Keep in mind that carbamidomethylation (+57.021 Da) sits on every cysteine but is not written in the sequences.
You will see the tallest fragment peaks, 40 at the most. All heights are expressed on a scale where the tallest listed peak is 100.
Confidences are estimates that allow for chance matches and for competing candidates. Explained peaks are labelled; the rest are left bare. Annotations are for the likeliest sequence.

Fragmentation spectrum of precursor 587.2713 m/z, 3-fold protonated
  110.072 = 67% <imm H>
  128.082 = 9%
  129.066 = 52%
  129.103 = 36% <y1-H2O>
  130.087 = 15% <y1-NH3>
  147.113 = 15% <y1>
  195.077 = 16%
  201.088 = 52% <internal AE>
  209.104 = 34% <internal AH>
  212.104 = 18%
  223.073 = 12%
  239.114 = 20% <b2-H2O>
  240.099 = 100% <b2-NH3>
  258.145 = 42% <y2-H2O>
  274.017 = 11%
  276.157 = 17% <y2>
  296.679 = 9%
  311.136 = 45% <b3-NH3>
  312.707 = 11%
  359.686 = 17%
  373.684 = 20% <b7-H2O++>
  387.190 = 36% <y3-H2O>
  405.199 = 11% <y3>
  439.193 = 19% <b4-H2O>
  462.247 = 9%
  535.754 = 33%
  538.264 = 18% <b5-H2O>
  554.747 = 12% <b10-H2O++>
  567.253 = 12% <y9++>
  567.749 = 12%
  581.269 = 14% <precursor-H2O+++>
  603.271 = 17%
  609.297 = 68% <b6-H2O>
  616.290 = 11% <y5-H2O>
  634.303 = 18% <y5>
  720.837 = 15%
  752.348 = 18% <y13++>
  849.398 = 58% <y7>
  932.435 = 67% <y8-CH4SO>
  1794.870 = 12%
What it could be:
  QQAEVAHM[+15.9949]SQTQEEK (confidence 99%)
PTMs: oxidation on M8
Elemental formula: C70H114N22O29S
Precursor error: +4.4 ppm
Explained intensity: 77%
Species: Homo sapiens
Observed mass: 1758.792 Da
Stretches of unproven order: A3-A6, H7-M8, S9-Q10, T11-Q12

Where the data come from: The sample derives from Homo sapiens. The digest was prepared with trypsin. The fragmentation method was HCD.